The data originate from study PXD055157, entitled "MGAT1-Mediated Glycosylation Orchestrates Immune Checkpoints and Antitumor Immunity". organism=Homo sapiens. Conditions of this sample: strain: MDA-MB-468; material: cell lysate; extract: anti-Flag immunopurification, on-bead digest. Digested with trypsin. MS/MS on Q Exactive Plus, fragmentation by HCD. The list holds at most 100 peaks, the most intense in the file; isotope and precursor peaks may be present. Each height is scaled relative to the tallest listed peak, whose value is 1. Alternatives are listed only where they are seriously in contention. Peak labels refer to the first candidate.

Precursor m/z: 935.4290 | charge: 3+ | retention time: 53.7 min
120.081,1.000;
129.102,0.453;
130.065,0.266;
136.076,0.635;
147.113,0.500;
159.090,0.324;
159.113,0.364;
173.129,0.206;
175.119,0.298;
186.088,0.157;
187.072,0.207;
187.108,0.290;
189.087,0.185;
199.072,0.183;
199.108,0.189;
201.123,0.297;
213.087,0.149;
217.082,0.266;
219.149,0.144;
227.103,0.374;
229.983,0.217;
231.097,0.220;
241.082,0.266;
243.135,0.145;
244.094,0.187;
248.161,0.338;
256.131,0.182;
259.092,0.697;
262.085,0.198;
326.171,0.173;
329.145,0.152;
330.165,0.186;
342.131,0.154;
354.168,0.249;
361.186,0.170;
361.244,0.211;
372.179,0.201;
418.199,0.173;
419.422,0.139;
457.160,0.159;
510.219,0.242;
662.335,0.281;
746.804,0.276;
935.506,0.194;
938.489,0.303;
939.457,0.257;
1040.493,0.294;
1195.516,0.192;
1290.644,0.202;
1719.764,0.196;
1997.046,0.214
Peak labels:
120.081	imm F
129.102	y1-H2O
136.076	imm Y
147.113	y1
159.090	imm W
187.072	internal GE
231.097	a2
241.082	b2-H2O
243.135	internal EI
244.094	internal EN
248.161	y2
259.092	b2
262.085	internal NM(+15.99)
330.165	internal DLT
354.168	b3-H2O
361.244	y3
372.179	b3
662.335	y6
939.457	y8
1040.493	y9
Candidate: EEILENWNM(+15.99)FVGSQATNYGEDLTK, highly likely, 90%
Mods: oxidation on M9 | Molecular formula: C122H182N30O44S | Precursor neutral mass: 2803.265 Da | Order taken from the database: L4-A15, N17-Y18, G19-D21